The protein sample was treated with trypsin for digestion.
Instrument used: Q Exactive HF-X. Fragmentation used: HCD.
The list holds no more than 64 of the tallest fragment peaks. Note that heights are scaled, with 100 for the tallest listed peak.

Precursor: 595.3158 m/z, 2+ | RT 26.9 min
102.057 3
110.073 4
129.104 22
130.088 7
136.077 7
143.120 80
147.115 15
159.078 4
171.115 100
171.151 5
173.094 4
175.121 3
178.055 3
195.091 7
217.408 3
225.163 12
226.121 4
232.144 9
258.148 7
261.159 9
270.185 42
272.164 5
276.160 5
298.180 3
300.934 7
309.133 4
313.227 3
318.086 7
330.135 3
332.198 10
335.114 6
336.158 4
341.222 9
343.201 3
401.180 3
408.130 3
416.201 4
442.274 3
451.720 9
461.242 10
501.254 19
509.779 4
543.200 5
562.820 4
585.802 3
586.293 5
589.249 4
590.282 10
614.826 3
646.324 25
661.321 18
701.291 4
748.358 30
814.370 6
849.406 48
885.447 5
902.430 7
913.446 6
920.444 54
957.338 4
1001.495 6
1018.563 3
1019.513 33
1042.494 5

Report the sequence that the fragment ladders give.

Precursor (2+) at m/z 595.3158: neutral mass 1188.617 Da.

y ions in order from the C-terminus, measured from water plus a proton (19.018):
y1 147.115: +128.097 = K
y2 261.159: +114.044 = N
y3 332.198: +71.039 = A
y4 461.242: +129.044 = E
y5 590.282: +129.040 = E
y6 661.321: +71.039 = A
y7 748.358: +87.037 = S
y8 849.406: +101.048 = T
y9 920.444: +71.038 = A
y10 1019.513: +99.069 = V
Last y ion to MH+: 170.11 = possibly A + V, or G + L/I

Starting from a proton (1.007), the b series reads from the N-terminus:
b2 171.115: +170.108 = possibly A + V, or G + L/I
b3 270.185: +99.070 = V
b4 341.222: +71.037 = A
b5 442.274: +101.052 = T

These singly charged ions give only part of the sequence: [170.108 Da]VATSAEEANK.

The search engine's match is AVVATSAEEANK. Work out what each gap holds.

The gap of 170.108 is AV, calculated 170.106.
Total: 1188.599 Da calculated, 1188.617 Da from the precursor.

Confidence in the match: firm
Interpreted peaks: 147.12 = y1, 261.16 = y2, 332.20 = y3, 461.24 = y4, 590.28 = y5, 661.32 = y6, 748.36 = y7, 849.41 = y8, 920.44 = y9, 1019.51 = y10, 171.12 = b2, 270.19 = b3, 341.22 = b4, 442.27 = b5, 129.10 = y1-H2O, 130.09 = y1-NH3, 416.20 = y8-H2O^2, 902.43 = y9-H2O, 451.72 = y9-H2O^2, 1001.50 = y10-H2O, 501.25 = y10-H2O^2, 143.12 = a2, 313.23 = a4, 159.08 = int(SA), 173.09 = int(AT), 272.16 = int(VAT), 330.14 = int(AEE), 102.06 = immonium E